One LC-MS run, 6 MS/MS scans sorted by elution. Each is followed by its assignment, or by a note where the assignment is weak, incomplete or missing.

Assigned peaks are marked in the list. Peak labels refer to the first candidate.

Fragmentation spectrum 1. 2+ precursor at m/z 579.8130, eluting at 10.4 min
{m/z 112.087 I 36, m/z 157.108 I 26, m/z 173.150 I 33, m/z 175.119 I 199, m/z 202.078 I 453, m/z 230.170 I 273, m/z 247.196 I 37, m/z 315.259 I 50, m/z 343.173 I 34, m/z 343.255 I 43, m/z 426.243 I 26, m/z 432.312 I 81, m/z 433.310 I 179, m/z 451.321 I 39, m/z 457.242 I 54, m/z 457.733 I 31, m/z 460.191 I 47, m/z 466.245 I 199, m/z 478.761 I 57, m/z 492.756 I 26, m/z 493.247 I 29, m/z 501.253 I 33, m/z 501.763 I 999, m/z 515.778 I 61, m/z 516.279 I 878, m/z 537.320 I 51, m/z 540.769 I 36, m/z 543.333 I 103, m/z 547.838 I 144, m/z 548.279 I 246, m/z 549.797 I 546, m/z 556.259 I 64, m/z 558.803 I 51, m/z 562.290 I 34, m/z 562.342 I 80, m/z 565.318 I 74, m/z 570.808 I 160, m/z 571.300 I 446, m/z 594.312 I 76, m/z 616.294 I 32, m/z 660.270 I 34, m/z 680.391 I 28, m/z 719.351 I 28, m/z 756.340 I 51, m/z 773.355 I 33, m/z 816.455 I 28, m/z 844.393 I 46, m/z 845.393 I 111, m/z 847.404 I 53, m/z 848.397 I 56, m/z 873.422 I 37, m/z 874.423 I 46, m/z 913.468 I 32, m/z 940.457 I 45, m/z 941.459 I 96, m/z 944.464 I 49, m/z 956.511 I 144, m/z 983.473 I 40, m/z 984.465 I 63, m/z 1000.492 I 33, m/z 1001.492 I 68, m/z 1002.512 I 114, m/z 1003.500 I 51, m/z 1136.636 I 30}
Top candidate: no confident match

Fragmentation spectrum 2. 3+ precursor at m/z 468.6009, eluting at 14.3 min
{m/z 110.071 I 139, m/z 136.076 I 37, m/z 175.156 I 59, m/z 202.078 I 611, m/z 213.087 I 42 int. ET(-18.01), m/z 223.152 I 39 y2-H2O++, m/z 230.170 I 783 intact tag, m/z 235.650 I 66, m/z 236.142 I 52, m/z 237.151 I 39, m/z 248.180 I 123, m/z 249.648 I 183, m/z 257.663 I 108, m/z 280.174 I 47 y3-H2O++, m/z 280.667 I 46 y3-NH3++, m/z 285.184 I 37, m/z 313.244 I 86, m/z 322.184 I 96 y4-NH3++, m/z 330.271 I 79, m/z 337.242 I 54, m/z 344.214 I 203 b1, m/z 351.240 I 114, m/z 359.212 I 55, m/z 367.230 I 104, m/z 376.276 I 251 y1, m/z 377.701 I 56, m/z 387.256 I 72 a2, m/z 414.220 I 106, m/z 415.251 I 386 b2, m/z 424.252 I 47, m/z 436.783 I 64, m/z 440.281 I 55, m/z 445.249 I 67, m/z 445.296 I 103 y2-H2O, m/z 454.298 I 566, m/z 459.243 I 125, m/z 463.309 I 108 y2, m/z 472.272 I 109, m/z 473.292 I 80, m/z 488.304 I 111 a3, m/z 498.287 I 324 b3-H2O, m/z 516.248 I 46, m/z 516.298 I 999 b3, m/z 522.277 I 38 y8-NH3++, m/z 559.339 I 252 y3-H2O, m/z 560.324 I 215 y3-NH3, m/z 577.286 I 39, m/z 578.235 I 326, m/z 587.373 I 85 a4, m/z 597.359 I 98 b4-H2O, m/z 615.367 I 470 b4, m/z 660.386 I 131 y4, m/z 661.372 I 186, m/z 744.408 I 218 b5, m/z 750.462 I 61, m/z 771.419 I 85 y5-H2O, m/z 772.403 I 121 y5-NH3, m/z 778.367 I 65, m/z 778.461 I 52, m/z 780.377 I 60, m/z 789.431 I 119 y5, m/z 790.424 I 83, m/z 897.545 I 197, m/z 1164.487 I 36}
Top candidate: (+229.16)-NATVET(-18.01)NSK(+229.16), weak; else (+229.16)-NATVETNS(-18.01)K(+229.16), very weak
The fragments leave the site open.

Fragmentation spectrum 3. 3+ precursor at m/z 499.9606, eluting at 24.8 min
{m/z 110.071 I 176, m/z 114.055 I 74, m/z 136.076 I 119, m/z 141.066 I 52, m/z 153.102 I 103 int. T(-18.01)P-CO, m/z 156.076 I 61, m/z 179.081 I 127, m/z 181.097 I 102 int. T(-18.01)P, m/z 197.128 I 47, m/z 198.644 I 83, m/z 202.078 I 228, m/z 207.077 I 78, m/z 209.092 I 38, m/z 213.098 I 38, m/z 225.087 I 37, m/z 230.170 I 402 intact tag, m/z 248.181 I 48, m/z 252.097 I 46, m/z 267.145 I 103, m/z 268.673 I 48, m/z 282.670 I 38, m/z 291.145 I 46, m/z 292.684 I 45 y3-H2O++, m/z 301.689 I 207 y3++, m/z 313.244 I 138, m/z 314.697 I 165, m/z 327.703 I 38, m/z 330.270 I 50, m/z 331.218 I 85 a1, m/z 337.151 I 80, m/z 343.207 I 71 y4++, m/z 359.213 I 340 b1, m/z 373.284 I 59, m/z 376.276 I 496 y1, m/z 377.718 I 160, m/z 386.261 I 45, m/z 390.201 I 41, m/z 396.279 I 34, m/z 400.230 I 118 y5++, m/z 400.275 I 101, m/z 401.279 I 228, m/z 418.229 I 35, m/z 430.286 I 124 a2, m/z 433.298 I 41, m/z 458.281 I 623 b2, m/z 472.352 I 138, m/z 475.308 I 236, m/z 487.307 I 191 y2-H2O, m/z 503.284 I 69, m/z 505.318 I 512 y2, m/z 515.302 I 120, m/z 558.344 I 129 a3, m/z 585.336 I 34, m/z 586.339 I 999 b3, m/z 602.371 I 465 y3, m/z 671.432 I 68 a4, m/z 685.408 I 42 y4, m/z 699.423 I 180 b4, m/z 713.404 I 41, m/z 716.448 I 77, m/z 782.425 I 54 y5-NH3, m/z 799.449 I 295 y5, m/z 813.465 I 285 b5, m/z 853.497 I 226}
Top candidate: (+229.16)-EVQINT(-18.01)PEK(+229.16), strong
Chemical formula: C61[13C]8H114N14[15N]2O20 | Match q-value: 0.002

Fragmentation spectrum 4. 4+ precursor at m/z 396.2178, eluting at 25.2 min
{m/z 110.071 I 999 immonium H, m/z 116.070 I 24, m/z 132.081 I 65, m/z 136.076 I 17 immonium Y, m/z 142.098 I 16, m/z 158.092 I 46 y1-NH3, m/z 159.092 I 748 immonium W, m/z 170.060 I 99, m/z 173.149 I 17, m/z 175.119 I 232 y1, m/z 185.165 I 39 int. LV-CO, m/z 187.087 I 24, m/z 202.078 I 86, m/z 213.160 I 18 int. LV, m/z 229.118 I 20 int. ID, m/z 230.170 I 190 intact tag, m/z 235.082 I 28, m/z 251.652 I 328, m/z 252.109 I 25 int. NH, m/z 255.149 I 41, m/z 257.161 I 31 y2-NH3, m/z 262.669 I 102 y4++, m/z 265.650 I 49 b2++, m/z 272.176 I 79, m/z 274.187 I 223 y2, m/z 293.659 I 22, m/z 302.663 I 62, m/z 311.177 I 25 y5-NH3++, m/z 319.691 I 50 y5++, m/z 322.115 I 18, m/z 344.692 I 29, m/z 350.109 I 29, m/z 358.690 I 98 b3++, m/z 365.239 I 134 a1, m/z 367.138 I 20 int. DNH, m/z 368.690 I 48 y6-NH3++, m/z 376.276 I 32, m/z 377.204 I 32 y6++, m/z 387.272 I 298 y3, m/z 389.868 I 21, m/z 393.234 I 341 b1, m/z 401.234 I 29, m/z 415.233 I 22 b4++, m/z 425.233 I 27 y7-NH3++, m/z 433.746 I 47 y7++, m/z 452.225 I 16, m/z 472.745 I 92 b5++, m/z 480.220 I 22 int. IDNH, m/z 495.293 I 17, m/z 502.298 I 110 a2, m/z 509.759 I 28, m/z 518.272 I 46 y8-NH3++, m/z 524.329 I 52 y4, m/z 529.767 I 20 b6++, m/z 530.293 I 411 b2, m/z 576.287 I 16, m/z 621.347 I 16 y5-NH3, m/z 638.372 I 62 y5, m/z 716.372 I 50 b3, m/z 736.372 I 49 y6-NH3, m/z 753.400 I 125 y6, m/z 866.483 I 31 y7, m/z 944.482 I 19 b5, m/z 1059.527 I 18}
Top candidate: (+229.16)-YHWIDNHLVR, very strong
Chemical formula: C71[13C]4H109N20[15N]O17 | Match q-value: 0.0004

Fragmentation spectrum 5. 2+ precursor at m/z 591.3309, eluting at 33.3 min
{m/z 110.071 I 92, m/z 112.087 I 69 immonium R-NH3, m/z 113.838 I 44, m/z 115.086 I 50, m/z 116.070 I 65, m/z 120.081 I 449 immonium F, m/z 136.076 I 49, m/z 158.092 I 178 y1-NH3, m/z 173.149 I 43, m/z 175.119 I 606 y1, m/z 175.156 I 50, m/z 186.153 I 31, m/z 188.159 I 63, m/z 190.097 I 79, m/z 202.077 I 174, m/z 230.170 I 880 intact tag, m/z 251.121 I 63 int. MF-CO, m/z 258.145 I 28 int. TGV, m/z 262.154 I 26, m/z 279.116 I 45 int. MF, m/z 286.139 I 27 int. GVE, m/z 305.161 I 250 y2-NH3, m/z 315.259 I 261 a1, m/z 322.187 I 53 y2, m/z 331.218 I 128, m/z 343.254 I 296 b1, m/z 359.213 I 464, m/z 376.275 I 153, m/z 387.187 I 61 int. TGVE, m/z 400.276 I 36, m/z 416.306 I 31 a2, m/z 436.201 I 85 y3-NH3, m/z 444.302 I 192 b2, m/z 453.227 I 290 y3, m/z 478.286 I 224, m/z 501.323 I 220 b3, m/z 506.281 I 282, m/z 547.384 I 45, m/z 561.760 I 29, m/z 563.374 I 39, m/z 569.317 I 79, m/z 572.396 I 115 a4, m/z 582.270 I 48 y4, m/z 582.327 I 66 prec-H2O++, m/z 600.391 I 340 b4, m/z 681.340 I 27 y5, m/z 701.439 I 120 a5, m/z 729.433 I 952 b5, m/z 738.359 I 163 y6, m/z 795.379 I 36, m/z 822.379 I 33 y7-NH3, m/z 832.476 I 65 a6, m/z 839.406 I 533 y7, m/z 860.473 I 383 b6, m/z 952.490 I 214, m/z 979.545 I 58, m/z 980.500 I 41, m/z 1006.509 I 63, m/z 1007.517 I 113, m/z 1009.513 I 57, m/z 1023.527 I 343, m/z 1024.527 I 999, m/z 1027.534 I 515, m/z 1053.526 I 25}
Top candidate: (+229.16)-ITGVEMFR, very strong
Chemical formula: C50[13C]4H89N12[15N]O14S | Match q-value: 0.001

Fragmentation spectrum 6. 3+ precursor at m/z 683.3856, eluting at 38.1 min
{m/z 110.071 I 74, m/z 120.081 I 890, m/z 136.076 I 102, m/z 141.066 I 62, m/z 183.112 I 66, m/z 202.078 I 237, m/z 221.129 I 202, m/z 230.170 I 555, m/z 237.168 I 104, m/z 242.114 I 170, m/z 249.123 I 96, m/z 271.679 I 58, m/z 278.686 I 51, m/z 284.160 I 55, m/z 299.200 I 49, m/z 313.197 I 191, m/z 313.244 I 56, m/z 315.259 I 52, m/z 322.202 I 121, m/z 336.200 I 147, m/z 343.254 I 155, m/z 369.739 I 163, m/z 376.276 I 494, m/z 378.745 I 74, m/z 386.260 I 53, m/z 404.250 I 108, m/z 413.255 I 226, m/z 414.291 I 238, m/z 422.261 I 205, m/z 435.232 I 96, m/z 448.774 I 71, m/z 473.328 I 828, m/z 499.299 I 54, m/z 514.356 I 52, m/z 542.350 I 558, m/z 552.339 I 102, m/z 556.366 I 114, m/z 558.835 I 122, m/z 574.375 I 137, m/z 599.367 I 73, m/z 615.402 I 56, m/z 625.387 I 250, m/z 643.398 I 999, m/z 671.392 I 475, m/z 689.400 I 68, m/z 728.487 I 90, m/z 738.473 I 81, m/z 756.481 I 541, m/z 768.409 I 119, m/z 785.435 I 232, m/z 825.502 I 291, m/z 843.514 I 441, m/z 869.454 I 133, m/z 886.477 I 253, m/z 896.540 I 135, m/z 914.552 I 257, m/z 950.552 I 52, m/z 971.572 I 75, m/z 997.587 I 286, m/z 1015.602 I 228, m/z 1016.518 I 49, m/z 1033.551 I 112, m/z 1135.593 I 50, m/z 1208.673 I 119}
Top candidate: unidentified

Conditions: Organism(s): Chryseobacterium sp. P567. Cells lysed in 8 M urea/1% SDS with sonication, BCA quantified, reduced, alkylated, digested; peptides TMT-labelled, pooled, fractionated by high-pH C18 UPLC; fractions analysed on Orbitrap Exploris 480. Experimental condition: strain: WX1; material: cells; time: 24 h; medium: doxycycline degradation medium. Proteins were subjected to digestion with trypsin. MS/MS on Orbitrap Exploris 480, fragmentation by HCD.